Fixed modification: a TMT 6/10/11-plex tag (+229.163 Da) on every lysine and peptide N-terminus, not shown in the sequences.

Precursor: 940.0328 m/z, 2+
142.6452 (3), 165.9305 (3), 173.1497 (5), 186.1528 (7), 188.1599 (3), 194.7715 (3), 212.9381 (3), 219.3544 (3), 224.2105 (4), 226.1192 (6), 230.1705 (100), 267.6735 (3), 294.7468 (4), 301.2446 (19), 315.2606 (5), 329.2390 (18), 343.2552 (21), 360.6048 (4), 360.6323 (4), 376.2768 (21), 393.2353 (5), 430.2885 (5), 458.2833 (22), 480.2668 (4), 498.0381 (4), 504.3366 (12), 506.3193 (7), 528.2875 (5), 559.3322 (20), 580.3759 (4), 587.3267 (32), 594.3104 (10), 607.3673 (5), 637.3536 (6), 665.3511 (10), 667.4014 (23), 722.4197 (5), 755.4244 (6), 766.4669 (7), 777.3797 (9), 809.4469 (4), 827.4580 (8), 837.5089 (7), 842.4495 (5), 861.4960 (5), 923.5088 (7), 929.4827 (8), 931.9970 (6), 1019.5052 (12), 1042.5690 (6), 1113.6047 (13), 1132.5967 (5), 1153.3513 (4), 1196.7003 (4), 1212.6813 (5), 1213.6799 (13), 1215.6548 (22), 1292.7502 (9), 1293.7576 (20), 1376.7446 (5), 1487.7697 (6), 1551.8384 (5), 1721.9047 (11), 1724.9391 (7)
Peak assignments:
* 376.2768 = y1
* 504.3366 = y2
* 667.4014 = y3
* 766.4669 = y4
* 837.5089 = y5
* 1292.7502 = y10
* 329.2390 = b1
* 458.2833 = b2
* 587.3267 = b3
* 755.4244 = b5
* 842.4495 = b6
* 929.4827 = b7
* 1042.5690 = b8
* 1113.6047 = b9
* 1212.6813 = b10
* 301.2446 = a1
* 430.2885 = a2
* 559.3322 = a3
* 230.1705 = intact tag
Peptide: VEEPASSLAVYQK (0.99)
Modifications: only the fixed ones
Formula: C79[13C]8H141N17[15N]2O26
Theoretical neutral mass: 1878.0504 Da
Precursor error: +0.3 ppm
Bond coverage: 11 of 12
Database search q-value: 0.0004
Observed mass: 1878.051 Da
Stretches of unproven order: P4-A5

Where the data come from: Taxon: Canis lupus familiaris. Sample details: strain: MDCK-II. The protease here was trypsin. Acquisition instrument: Orbitrap Fusion Lumos.